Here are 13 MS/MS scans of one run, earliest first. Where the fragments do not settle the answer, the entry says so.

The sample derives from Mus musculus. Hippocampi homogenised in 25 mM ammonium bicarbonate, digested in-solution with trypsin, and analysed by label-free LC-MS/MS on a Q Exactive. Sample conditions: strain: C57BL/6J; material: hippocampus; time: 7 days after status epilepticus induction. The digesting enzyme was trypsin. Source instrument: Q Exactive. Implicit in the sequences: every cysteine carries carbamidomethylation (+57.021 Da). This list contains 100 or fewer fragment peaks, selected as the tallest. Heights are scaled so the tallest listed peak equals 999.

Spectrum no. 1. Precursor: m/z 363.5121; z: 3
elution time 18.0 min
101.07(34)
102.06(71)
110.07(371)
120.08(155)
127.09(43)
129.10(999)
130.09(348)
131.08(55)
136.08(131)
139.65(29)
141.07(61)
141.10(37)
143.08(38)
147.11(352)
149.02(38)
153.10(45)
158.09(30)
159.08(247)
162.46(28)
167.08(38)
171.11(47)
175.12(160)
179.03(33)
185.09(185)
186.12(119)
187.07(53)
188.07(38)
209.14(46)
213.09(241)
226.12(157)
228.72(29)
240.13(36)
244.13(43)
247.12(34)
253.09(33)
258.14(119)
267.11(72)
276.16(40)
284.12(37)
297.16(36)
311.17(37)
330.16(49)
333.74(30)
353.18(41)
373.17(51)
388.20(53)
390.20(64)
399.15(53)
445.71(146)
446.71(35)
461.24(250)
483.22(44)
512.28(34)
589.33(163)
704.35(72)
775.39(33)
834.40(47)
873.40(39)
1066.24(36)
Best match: TPDADKANEK, very high
Precursor mass error: -0.1 ppm; Order not shown by the fragments: T1-P2
Peak annotations:
E immonium	102.06
y1-H2O	129.10
y1-NH3	130.09
y1	147.11
a2	171.11
y2-H2O	258.14
y2	276.16
internal PDA	284.12
y3-NH3	373.17
y7^2	388.20
y3	390.20
internal PDAD	399.15
y8^2	445.71
y4	461.24
y5	589.33
y6	704.35
y7	775.39

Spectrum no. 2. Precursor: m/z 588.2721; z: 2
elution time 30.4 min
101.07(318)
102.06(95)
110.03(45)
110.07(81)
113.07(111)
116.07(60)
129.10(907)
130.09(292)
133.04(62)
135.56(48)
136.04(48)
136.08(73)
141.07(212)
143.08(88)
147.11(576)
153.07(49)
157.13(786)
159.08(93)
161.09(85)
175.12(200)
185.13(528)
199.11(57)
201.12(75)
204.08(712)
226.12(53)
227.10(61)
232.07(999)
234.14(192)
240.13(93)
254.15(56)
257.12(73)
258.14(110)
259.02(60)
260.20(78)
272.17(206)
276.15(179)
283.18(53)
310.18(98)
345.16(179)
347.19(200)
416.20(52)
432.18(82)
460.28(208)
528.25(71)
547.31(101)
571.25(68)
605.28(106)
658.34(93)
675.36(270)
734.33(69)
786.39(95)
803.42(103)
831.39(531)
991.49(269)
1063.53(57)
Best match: CAIPEGNESAK, very high
Precursor mass error: +0.7 ppm; Order not shown by the fragments: C1-A2, G6-A10
Peak annotations:
E immonium	102.06
y1-H2O	129.10
y1-NH3	130.09
a1	133.04
y1	147.11
y2-NH3	201.12
a2	204.08
b2	232.07
b3	345.16
y8^2	416.20
b5	571.25
y6	605.28
y7	734.33
y8	831.39
Likely co-fragmented peptide: LASTQQSLAEK (2+), giving b2 185.13, y2 276.15, y3 347.19, y4 460.28, y5 547.31, y6 675.36, y7 803.42

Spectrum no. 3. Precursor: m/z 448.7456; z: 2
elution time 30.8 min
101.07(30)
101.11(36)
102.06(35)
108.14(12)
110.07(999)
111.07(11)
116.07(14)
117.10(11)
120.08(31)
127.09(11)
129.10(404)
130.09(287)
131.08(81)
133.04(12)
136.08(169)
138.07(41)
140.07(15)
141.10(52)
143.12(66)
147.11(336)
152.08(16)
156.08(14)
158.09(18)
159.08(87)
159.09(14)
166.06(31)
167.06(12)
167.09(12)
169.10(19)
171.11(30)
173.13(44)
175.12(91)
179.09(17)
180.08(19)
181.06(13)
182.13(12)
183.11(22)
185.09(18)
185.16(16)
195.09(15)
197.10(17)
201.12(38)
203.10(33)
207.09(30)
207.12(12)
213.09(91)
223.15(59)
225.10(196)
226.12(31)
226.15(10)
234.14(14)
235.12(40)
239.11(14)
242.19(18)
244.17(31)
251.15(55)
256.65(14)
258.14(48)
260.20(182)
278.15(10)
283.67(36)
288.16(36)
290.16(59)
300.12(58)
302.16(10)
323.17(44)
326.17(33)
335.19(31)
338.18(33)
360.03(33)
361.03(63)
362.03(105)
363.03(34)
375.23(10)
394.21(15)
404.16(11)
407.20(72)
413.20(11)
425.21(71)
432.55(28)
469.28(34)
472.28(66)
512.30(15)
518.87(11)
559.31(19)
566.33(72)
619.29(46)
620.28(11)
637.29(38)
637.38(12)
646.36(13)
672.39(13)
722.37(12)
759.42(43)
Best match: HSLSPDLK, very high
Precursor mass error: +0.4 ppm; Order not shown by the fragments: none
Peak annotations:
K immonium	101.11
H immonium	110.07
y1-H2O	129.10
y1-NH3	130.09
y1	147.11
internal SL-CO	173.13
internal SL-H2O	183.11
internal SP	185.09
a2	197.10
internal SL	201.12
b2-H2O	207.09
internal PD	213.09
b2	225.10
y2-H2O	242.19
y2	260.20
internal SLS	288.16
internal SPD	300.12
internal PDL	326.17
b3	338.18
y3	375.23
b4-H2O	407.20
internal LSPD	413.20
b4	425.21
y4	472.28
y5	559.31
b6-H2O	619.29
b6	637.29
y6	672.39
y7	759.42

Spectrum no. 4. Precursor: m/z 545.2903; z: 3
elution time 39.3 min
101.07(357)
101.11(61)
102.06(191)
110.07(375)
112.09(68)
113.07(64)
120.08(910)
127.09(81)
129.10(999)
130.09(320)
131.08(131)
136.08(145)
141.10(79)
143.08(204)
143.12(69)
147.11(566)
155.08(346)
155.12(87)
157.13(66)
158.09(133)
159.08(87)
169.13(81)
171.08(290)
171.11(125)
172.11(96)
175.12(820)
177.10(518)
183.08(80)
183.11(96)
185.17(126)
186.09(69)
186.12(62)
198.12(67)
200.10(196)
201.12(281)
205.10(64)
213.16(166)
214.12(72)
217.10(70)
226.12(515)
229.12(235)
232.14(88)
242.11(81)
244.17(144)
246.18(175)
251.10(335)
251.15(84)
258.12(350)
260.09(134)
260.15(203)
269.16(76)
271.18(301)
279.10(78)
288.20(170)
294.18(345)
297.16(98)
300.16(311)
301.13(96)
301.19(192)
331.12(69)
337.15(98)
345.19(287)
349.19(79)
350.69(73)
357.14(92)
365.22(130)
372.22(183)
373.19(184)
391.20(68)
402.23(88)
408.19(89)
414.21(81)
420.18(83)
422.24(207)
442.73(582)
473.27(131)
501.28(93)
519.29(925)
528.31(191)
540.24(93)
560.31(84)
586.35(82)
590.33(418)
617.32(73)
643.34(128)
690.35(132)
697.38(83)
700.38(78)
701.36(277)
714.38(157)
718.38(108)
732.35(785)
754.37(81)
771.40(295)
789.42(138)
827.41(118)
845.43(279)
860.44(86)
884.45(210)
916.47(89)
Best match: KTTAASGDLAQAPGAFK, very high
Precursor mass error: +1.2 ppm; Order not shown by the fragments: K1-A4
Peak annotations:
Q immonium	101.07
a1	101.11
F immonium	120.08
y1-H2O	129.10
y1-NH3	130.09
y1	147.11
y3^2	183.11
internal APG	226.12
internal SGD	260.09
y5^2	260.15
y2	294.18
internal QAP	297.16
internal DLA	300.16
internal ASGD	331.12
y3	365.22
internal PGAF	373.19
b4	402.23
b9-H2O^2	414.21
y4	422.24
b5	473.27
y5	519.29
b6	560.31
y6	590.33
b7	617.32
y7-NH3	701.36
y7	718.38
b8	732.35
y8	789.42
b9	845.43
b10	916.47

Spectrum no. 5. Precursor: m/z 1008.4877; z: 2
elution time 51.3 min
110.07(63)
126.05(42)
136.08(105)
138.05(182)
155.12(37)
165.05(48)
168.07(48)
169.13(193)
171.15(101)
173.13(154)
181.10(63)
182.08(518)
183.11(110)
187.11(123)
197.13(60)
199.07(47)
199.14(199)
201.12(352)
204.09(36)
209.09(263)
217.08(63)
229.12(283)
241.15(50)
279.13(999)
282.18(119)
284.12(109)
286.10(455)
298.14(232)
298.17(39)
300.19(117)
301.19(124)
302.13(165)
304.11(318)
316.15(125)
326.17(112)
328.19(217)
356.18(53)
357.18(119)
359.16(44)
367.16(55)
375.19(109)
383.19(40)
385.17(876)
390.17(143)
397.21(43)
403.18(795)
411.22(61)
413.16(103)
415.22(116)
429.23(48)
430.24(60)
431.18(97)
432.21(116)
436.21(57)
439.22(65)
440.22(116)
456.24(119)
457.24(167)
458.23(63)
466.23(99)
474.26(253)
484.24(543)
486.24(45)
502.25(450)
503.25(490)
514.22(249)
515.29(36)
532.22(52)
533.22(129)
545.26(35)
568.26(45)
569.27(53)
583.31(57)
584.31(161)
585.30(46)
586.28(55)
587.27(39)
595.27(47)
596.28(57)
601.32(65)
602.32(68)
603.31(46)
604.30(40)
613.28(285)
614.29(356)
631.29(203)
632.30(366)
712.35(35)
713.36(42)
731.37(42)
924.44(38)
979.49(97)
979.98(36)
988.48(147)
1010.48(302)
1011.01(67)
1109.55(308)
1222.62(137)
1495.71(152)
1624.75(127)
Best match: SEVDCPPGVTKEITAGAER, high
Precursor mass error: -1.1 ppm; Order not shown by the fragments: S1-E2, C5-I13, A15-R19
Peak annotations:
b2-H2O	199.07
b2	217.08
b3-H2O	298.14
b3	316.15
a4	403.18
b4-H2O	413.16
b4	431.18
y5-NH3	486.24
y5	503.25
y6-NH3	587.27
y6	604.30
b14-H2O	1495.71
b16-NH3	1624.75

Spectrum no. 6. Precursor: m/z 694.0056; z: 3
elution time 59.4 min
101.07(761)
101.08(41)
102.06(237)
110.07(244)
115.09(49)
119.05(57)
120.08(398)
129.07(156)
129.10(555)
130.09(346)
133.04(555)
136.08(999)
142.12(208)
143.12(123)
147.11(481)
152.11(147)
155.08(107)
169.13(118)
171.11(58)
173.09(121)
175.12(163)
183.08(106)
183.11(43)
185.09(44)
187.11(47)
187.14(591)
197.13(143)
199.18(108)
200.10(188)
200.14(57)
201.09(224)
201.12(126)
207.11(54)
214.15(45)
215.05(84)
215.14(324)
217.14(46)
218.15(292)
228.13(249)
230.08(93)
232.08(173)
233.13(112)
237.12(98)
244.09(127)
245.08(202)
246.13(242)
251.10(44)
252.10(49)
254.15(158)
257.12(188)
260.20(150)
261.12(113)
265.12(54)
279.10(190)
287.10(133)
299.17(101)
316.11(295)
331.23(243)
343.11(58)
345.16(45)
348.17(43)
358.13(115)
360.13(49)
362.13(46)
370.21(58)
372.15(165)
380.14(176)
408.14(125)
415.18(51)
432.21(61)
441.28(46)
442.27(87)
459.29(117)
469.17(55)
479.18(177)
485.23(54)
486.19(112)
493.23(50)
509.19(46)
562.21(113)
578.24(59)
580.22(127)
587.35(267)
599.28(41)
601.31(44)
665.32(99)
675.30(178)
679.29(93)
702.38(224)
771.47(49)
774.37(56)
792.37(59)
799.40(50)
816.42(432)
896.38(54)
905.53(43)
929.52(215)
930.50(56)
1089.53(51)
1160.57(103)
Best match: LTYDEAVQACLNDGAQIAK, very high
Precursor mass error: +0.3 ppm; Order not shown by the fragments: L1-T2, Y3-D4, E5-V7, G14-A15
Peak annotations:
Q immonium	101.07
E immonium	102.06
y1-H2O	129.10
y1-NH3	130.09
C(cam) immonium	133.04
Y immonium	136.08
y1	147.11
a2	187.14
b2-H2O	197.13
y2-H2O	200.14
y2-NH3	201.12
b2	215.14
y2	218.15
internal DGA	244.09
internal GAQ	257.12
internal NDG	287.10
internal AVQ	299.17
internal DEA	316.11
y3	331.23
internal ACL	345.16
internal NDGA	358.13
internal QAC	360.13
internal TYD-H2O	362.13
internal AVQA	370.21
internal DGAQ	372.15
internal TYD	380.14
internal YDE	408.14
internal DEAV	415.18
y4-H2O	441.28
y4-NH3	442.27
y4	459.29
internal YDEA	479.18
b4	493.23
internal TYDE	509.19
y6	587.35
b6-H2O	675.30
y7	702.38
b7-H2O	774.37
b7	792.37
y8-NH3	799.40
y8	816.42
y9	929.52
y10	1089.53
y11	1160.57

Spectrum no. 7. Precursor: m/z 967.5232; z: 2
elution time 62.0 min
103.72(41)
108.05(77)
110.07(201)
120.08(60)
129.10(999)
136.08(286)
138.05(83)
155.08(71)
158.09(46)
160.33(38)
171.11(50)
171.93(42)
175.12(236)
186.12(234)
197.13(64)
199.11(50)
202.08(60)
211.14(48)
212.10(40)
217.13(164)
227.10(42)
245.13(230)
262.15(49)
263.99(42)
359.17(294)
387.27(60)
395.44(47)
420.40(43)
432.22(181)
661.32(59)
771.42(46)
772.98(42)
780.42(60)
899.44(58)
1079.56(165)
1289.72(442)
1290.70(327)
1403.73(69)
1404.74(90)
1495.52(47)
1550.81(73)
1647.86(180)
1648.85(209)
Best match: TGKPFNPLLGETYELVR, very high
Precursor mass error: +0.5 ppm; Order not shown by the fragments: T1-K3, P7-L8, L9-E11, T12-E14, L15-V16
Peak annotations:
F immonium	120.08
Y immonium	136.08
y1-NH3	158.09
y1	175.12
y3	387.27
y6	780.42
y9	1079.56
y11	1289.72
y12	1403.73
y12+i	1404.74
y13	1550.81
y14	1647.86
y14+i	1648.85

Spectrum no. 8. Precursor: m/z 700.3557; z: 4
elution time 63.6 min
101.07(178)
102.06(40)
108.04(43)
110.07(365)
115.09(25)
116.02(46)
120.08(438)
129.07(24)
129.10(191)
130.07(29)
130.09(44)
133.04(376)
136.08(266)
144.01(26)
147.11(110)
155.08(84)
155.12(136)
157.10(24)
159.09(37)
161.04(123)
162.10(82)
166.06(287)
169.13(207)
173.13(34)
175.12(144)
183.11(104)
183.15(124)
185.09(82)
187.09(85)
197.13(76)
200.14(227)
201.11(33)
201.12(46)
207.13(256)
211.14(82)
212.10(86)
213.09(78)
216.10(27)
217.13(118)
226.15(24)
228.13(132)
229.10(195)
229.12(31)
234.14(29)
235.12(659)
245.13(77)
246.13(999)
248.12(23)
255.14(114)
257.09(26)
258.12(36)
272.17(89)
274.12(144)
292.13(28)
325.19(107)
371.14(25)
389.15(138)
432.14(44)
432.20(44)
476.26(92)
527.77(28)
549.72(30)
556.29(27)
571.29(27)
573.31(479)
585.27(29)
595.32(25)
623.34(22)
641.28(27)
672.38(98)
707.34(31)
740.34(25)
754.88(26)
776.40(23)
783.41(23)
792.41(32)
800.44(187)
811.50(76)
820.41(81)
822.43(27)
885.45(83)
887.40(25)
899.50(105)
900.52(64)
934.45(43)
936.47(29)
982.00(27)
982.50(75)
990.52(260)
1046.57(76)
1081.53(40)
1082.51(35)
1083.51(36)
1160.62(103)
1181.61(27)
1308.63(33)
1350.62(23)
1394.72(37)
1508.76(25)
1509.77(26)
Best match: CLDPVPHPINFGGPHNFVQVPGFPR, very high
Precursor mass error: +0.9 ppm; Order not shown by the fragments: C1-L2, P4-V5, P6-H7, P8-I9, N10-F11, P14-H15, G22-F23
Peak annotations:
Q immonium	101.07
H immonium	110.07
F immonium	120.08
a1	133.04
internal GP	155.08
internal PV-CO	169.13
y1	175.12
internal PI-CO	183.15
internal DP-CO	185.09
internal PV	197.13
internal IN-CO	200.14
internal LD-CO	201.12
internal PH-CO	207.13
internal PI	211.14
internal GGP	212.10
internal DP	213.09
internal FP-CO	217.13
internal IN	228.13
internal LD	229.12
internal PH	235.12
internal FP	245.13
a2	246.13
y2-NH3	255.14
y2	272.17
b2	274.12
internal PIN	325.19
b3-H2O	371.14
b3	389.15
y4	476.26
y5-NH3	556.29
y5	573.31
b5	585.27
y6	672.38
y14^2	754.88
y7-NH3	783.41
y7	800.44
y16^2	885.45
y8	899.50
y18-NH3^2	982.00
y18^2	990.52
y9	1046.57
y10	1160.62
y12	1394.72
y14	1508.76
y14+i	1509.77

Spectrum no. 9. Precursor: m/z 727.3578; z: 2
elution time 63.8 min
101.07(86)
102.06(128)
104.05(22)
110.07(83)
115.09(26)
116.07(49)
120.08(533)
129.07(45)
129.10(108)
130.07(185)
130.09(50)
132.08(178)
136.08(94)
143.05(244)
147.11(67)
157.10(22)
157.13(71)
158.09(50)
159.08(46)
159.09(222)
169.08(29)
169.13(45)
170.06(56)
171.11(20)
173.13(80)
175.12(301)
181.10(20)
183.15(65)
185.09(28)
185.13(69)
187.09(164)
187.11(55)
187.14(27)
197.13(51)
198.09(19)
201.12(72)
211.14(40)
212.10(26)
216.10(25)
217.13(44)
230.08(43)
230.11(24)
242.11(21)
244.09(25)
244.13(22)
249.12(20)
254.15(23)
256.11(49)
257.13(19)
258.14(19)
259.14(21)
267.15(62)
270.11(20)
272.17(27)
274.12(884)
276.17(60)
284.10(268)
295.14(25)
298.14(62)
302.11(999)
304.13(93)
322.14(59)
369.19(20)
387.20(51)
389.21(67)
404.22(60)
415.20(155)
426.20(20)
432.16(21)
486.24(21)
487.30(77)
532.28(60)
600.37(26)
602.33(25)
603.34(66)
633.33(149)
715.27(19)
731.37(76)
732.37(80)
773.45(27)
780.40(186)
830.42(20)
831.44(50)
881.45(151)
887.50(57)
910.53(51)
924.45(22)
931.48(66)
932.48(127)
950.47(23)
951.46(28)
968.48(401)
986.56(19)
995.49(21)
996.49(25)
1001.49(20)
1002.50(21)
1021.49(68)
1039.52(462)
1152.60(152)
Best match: DWLASTFTQQTR, very high
Precursor mass error: +0.9 ppm; Order not shown by the fragments: D1-W2
Peak annotations:
Q immonium	101.07
F immonium	120.08
internal LA-CO	157.13
y1-NH3	158.09
internal AS	159.08
W immonium	159.09
y1	175.12
internal LA	185.13
internal TQ-H2O	212.10
internal TQ	230.11
internal TF	249.12
internal QQ	257.13
y2-NH3	259.14
a2	274.12
y2	276.17
b2-H2O	284.10
b2	302.11
a3	387.20
y3	404.22
b3	415.20
b4	486.24
y4	532.28
y5	633.33
y6	780.40
y7	881.45
y8-H2O	950.47
y8-NH3	951.46
y8	968.48
y9	1039.52
y10	1152.60
Likely co-fragmented peptide: SSFFVNGLTLGGQK (2+), giving y1 147.11, b3 322.14, y4 389.21, y8 773.45, y9 887.50, y10 986.56

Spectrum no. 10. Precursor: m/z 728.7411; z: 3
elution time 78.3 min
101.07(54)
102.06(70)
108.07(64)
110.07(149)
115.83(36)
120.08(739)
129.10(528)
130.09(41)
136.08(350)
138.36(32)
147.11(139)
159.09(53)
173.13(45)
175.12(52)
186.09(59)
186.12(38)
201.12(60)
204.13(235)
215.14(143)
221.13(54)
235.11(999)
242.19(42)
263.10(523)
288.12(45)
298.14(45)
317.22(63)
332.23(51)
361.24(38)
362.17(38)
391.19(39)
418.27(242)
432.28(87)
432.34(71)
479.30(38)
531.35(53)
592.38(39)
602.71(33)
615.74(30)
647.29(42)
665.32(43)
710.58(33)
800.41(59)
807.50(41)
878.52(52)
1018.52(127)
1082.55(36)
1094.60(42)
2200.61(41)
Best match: KLDQDTVFALANYILFKGK, high
Precursor mass error: +1.1 ppm; Order not shown by the fragments: K1-L2, D3-V7, F8-A9, L10-I14
Peak annotations:
Q immonium	101.07
F immonium	120.08
y1-H2O	129.10
y1-NH3	130.09
Y immonium	136.08
y1	147.11
y2-H2O	186.12
y2	204.13
b2	242.19
y3	332.23
y4	479.30
y5	592.38
b7	800.41
b9	1018.52

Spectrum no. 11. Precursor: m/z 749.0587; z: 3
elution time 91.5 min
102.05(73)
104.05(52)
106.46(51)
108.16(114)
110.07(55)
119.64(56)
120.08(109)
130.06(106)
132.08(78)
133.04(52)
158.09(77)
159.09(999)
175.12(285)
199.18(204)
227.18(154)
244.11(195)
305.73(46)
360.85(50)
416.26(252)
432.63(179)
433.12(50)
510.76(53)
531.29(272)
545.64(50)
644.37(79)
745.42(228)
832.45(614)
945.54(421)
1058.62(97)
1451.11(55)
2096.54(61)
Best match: ILACGGDGTVGWILSTLDQLR, high
Precursor mass error: -1.3 ppm; Order not shown by the fragments: A3-W12, Q19-L20
Peak annotations:
C(cam) immonium	133.04
y1-NH3	158.09
W immonium	159.09
y1	175.12
a2	199.18
b2	227.18
internal GW	244.11
y3	416.26
y4	531.29
y5	644.37
y6	745.42
y7	832.45
y8	945.54
y9	1058.62

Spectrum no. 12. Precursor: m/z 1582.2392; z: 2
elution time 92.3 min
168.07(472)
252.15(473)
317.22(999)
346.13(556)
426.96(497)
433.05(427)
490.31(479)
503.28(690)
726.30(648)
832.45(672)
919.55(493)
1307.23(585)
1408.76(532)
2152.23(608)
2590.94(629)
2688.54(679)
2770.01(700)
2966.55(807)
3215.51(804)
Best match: SEEMTLAQLFLQSEAAYCCVSELGELGK, low
Peak annotations:
y3	317.22
b3	346.13
y5	503.28
y8	832.45

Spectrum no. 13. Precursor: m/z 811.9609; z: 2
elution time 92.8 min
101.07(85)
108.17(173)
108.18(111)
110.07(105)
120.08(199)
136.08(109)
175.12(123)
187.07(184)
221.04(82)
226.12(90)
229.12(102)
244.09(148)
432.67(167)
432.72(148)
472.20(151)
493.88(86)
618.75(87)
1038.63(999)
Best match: ADGLDIPQLLEAVLR, high
Precursor mass error: +2.0 ppm; Order not shown by the fragments: A1-D2, L4-D5, P7-L14
Peak annotations:
Q immonium	101.07
y1	175.12
b2	187.07
internal PQ	226.12
internal LD	229.12
b3	244.09
b5	472.20
y9	1038.63